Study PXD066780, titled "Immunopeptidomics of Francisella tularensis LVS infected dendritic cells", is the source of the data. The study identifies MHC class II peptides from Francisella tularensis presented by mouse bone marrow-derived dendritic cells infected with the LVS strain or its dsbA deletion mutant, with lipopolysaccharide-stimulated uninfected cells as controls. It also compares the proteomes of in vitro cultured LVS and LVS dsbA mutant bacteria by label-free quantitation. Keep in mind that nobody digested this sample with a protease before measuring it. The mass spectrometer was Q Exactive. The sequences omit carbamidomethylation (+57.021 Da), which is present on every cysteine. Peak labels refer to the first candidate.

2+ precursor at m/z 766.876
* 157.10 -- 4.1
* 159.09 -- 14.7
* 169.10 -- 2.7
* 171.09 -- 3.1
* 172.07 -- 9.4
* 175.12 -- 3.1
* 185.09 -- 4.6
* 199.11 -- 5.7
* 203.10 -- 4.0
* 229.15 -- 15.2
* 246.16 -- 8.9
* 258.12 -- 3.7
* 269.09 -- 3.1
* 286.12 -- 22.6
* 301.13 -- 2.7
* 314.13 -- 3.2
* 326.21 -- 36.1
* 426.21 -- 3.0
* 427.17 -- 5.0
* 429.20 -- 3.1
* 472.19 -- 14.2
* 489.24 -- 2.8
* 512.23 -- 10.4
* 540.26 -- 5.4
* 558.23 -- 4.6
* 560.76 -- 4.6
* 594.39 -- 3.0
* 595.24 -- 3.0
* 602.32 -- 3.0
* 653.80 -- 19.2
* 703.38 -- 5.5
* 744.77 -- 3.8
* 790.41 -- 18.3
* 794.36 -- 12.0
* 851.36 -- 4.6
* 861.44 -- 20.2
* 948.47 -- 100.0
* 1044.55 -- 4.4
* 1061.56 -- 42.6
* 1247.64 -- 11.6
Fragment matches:
948.47	y9
1061.56	y10
286.12	b3
861.44	y8
790.41	y7
159.09	imm W
472.19	b4
1247.64	y11
172.07	b2
246.16	y2
703.38	y6
258.12	a3
175.12	y1
269.09	b3-NH3
602.32	y5
489.24	y4
301.13	int NW
Peptide candidates:
1) NGNWISASTINEAR, 99%
PTMs: none | Theoretical neutral mass: 1531.7379 Da | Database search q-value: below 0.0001 | Protein: Programmed cell death protein 4 (Pdcd4, Q61823) | Protein positions: 41-54 | Measured neutral mass: 1531.737 Da